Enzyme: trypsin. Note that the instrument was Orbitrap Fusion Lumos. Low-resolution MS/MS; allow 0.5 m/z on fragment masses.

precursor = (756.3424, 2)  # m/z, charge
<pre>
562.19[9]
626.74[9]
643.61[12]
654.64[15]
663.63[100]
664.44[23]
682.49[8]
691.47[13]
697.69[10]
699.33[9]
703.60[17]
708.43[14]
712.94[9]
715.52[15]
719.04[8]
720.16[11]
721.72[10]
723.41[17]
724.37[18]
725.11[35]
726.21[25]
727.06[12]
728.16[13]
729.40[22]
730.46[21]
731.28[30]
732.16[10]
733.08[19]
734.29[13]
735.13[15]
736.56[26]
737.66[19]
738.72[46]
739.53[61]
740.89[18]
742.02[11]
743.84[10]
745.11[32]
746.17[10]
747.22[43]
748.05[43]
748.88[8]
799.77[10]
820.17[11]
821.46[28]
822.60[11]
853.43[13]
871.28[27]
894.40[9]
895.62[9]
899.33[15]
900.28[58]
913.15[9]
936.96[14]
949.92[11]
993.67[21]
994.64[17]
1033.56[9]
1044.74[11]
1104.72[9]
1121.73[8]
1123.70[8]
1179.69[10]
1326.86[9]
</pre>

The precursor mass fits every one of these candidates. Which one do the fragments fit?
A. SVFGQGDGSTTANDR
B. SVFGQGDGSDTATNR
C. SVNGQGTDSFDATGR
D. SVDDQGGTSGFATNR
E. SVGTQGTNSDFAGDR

SVFGQGDGSDTATNR (B).

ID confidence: confident
Fragment assignments:
562.19 y5
663.63 y13^2
691.47 b7
712.94 y14^2
731.28 b8-NH3
732.16 b8-NH3 M+1
747.22 p-H2O^2
821.46 y8
822.60 y8 M+1
993.67 y10
1033.56 b11-H2O
1121.73 y11